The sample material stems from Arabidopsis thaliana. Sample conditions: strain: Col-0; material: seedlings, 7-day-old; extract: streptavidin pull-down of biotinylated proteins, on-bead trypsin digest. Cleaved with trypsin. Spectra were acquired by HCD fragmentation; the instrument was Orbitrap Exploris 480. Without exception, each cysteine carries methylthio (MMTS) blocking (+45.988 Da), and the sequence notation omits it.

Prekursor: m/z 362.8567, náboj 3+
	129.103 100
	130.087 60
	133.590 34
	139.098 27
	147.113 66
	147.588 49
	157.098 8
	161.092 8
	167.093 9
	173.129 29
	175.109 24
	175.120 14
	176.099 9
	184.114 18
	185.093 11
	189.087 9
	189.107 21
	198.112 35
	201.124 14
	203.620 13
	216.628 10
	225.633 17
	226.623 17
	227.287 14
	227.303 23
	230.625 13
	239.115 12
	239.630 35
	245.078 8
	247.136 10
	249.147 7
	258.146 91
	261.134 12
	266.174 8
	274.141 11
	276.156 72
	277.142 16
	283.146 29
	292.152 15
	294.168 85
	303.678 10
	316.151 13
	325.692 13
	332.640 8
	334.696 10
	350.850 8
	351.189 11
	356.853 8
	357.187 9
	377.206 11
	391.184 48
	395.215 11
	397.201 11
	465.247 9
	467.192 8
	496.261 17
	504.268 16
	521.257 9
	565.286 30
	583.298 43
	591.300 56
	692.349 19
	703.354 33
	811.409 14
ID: RHTTSIDEK
Est. probability: 0.99
Modifications: none
Mass error: +1.6 ppm
Explained intensity: 72%
Bond coverage: 7 of 8
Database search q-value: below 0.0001
Neutral mass: 1085.548 Da
Annotated peaks:
	129.103 100 = y1-H2O
	130.087 60 = y1-NH3
	133.590 34 = none
	139.098 27 = none
	147.113 66 = y1
	147.588 49 = b2 2+
	157.098 8 = none
	161.092 8 = internal TS-CO
	167.093 9 = none
	173.129 29 = internal SI-CO
	175.109 24 = none
	175.120 14 = none
	176.099 9 = none
	184.114 18 = none
	185.093 11 = none
	189.087 9 = internal TS
	189.107 21 = b3-H2O 2+
	198.112 35 = b3 2+
	201.124 14 = internal SI
	203.620 13 = none
	216.628 10 = none
	225.633 17 = none
	226.623 17 = none
	227.287 14 = none
	227.303 23 = none
	230.625 13 = none
	239.115 12 = internal HT
	239.630 35 = b4-H2O 2+
	245.078 8 = internal DE
	247.136 10 = none
	249.147 7 = none
	258.146 91 = y2-H2O
	261.134 12 = none
	266.174 8 = a2
	274.141 11 = none
	276.156 72 = y2
	277.142 16 = b2-NH3
	283.146 29 = b5-H2O 2+
	292.152 15 = b5 2+
	294.168 85 = b2
	303.678 10 = none
	316.151 13 = internal SID
	325.692 13 = none
	332.640 8 = none
	334.696 10 = none
	350.850 8 = none
	351.189 11 = none
	356.853 8 = precursor-H2O 3+
	357.187 9 = precursor-H2O 3+ 13C
	377.206 11 = b3-H2O
	391.184 48 = y3
	395.215 11 = b3
	397.201 11 = y7 2+
	465.247 9 = none
	467.192 8 = none
	496.261 17 = b4
	504.268 16 = y4
	521.257 9 = none
	565.286 30 = b5-H2O
	583.298 43 = b5
	591.300 56 = y5
	692.349 19 = y6
	703.354 33 = none
	811.409 14 = b7